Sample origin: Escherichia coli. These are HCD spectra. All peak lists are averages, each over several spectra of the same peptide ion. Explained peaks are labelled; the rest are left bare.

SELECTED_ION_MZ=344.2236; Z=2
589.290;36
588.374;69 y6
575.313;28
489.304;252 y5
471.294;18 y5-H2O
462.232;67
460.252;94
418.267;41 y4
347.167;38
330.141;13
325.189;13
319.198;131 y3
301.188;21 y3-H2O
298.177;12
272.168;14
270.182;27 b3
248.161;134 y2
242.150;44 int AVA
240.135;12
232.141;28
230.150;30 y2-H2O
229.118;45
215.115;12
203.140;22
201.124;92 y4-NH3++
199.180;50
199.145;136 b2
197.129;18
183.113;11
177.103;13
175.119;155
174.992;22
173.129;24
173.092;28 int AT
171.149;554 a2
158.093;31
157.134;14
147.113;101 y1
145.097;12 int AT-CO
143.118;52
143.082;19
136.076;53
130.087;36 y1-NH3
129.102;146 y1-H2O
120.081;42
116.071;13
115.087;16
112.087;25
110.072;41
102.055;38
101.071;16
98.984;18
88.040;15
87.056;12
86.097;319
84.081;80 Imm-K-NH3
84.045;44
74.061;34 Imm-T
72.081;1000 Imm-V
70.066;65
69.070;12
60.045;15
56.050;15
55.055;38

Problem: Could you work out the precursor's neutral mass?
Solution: A neutral mass of 686.433 Da follows from (m/z − 1.00728) × 2.

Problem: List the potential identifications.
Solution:
  VVAVATK [very high, 99%]